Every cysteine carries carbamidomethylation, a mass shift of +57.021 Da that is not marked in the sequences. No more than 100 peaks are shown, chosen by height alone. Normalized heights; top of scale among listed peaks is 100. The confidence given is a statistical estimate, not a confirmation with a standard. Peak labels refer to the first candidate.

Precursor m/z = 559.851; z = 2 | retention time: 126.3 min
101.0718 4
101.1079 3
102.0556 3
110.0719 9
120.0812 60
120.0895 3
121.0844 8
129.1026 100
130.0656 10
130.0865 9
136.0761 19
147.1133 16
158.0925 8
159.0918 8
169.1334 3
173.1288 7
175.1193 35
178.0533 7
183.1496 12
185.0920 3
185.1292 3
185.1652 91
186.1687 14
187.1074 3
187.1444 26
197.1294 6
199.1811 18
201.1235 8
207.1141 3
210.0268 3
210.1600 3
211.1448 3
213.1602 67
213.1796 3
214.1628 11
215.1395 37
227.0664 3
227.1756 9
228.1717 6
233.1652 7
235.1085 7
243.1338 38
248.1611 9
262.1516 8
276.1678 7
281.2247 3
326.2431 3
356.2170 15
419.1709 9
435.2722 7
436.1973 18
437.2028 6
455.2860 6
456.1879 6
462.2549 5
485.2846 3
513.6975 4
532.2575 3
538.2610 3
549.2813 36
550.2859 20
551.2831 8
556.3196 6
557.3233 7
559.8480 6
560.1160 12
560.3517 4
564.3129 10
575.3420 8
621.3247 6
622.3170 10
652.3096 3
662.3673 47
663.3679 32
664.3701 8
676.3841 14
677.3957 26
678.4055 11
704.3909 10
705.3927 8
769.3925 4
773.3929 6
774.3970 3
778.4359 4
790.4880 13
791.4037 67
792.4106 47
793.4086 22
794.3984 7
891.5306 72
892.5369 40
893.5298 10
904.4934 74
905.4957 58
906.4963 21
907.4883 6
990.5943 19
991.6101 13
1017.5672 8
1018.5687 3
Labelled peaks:
- 175.1193: y1+ +R
- 435.2722: y3+ +LF
- 564.3129: y4+ +E
- 677.3957: y5+ +L
- 790.4880: y6+ +I
- 891.5306: y7+ +T
- 990.5943: y8+ +V
- 228.1717: b2+ +KV
- 158.0925: y1-NH3+
- 210.1600: b2-H2O+
- 211.1448: b2-NH3+
- 101.1079: a1+
- 559.8480: parent++
- 356.2170: int ILE
- 102.0556: immonium E
- 120.0812: immonium F
- 121.0844: immonium F iso1
- 560.3517: parent++ iso1
- 678.4055: y5+ iso1
- 892.5369: y7+ iso1
Peptide matches: {"KVTILELFR": "very high, 99%"}
Modified residues: none
Backbone bonds with an ion: 7 of 8
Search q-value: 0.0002

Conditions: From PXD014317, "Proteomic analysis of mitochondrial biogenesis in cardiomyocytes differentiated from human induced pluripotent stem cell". Species listed for the study: Homo sapiens and Mus musculus. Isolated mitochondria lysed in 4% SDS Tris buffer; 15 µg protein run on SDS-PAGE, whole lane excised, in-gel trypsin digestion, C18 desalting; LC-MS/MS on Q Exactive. Experimental condition: material: iPSC-derived cardiomyocytes; time: day 39 of differentiation; extract: mitochondria-enriched protein extract. Protein cleavage by trypsin. Run on Q Exactive.